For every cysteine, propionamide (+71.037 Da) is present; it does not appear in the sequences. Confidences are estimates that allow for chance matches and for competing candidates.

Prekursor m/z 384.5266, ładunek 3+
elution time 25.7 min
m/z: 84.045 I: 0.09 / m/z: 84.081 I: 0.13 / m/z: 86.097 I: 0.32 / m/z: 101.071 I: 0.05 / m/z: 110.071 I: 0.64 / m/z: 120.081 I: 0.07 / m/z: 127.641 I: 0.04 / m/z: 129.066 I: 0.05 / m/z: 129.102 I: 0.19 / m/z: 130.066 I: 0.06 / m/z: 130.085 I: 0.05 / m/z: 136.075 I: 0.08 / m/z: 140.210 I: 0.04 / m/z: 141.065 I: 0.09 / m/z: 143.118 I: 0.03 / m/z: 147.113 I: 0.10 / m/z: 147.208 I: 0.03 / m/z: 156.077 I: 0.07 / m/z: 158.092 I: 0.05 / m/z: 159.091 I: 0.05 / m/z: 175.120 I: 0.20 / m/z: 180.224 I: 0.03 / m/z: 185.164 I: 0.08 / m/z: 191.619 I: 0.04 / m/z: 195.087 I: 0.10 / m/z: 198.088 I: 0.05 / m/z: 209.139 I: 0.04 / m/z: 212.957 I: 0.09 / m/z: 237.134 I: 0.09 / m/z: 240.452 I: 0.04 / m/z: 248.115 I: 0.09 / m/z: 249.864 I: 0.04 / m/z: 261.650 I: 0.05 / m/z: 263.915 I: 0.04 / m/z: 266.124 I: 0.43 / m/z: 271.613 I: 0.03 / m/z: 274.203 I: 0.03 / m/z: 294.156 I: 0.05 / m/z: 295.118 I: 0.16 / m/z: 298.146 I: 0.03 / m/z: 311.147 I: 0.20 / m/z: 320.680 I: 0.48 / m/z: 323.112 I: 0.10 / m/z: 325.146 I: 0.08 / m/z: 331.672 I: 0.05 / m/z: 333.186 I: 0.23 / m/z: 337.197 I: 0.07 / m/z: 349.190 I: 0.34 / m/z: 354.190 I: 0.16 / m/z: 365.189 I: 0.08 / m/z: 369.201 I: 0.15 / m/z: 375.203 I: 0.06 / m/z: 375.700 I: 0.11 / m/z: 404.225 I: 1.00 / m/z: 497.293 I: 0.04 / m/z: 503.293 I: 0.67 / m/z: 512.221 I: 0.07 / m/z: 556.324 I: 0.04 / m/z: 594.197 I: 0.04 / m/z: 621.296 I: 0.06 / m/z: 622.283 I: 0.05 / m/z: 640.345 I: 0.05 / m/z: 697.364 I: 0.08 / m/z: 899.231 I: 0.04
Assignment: GT(-18.01)GWAGHVAGTR
Posterior probability: 0.75
Measured neutral mass: 1150.558 Da
Explained peaks: 404.225: y4; 503.293: y5; 110.071: imm. H; 320.680: y6++; 266.124: internal AGH; 349.190: y7++; 333.186: y3; 175.120: y1; 375.700: y8-H2O++; 195.087: internal GH; 141.065: b2; 237.134: internal HV; 697.364: y7; 325.146: b7++; 512.221: b6; 198.088: b3; 129.066: internal AG; 640.345: y6; 101.071: internal AG-CO; 159.091: imm. W; 158.092: y1-NH3; 294.156: internal GHV; 209.139: internal HV-CO

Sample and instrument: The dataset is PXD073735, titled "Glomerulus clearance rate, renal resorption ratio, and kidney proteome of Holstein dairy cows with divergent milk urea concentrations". Derived from Bos taurus. Experimental condition: strain: German Holstein; material: kidney cortex and medulla; medium: total mixed ration, 15% crude protein. Protease: trypsin. The instrument used was Q Exactive HF.